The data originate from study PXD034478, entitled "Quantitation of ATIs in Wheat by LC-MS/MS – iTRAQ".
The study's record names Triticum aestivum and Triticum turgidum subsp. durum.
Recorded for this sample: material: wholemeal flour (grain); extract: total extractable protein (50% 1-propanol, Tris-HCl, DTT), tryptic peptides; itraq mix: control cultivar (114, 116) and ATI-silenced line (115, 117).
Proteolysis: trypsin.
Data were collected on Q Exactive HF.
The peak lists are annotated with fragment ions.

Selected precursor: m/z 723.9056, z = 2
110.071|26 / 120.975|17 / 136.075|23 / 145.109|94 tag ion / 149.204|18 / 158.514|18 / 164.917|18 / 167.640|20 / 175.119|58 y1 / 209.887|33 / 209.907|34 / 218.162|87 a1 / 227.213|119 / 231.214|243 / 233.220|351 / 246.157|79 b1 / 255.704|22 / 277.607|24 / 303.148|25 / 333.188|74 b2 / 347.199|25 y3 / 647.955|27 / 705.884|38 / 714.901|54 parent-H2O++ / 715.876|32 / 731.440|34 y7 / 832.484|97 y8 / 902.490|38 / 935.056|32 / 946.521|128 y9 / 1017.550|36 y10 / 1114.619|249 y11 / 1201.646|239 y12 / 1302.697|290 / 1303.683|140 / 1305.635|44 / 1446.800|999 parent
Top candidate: [+144.1021]-TSPANTGLTLATR
Est. probability: 0.99
Lower-ranked matches: none
Share of listed intensity explained: 58%
Backbone bonds with an ion: 8 of 12
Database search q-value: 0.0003
Precursor neutral mass: 1445.797 Da
Order not fixed by the main ion series: G7-L10, A11-T12